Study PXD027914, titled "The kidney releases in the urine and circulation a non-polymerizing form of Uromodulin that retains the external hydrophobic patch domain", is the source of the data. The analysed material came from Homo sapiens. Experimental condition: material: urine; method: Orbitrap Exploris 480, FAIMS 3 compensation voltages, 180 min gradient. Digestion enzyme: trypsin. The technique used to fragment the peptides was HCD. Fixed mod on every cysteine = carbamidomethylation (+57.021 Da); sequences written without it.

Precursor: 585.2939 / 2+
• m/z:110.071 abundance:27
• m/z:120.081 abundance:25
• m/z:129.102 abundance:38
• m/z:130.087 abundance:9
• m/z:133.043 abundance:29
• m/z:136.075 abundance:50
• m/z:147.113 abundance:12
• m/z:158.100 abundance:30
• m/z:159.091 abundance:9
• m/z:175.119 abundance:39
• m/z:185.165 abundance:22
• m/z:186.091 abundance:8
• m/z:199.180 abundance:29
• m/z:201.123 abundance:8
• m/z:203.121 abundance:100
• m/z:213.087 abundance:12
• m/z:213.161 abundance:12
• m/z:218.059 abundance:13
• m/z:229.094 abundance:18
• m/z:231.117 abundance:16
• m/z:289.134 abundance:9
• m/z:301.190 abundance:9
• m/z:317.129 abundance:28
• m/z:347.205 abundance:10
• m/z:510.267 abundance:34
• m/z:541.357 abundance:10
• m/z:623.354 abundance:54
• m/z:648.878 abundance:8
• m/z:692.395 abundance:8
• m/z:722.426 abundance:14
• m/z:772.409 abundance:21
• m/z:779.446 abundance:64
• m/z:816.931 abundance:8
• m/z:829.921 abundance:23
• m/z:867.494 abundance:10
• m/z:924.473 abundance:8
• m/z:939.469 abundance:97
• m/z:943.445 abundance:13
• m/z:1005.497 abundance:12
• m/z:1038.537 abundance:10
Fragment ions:
- y1, 175.119
- y3, 347.205
- y4, 510.267
- y5, 623.354
- y6, 722.426
- y7, 779.446
- y8, 939.469
- y9, 1038.537
- b2, 231.117
- a2, 203.121
- internal VL-CO, 185.165
- internal VL, 213.161
- internal CG, 218.059
- internal VCG, 317.129
- imm C(cam), 133.043
- imm Y, 136.075
Candidates, best first:
* MVCGVLYATR | secure
Matched intensity: 62%; Backbone bonds with an ion: 8 of 9; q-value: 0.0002; Observed mass: 1168.573 Da; Termini: one end was not made by the enzyme; Residues the ladder does not order: A8-T9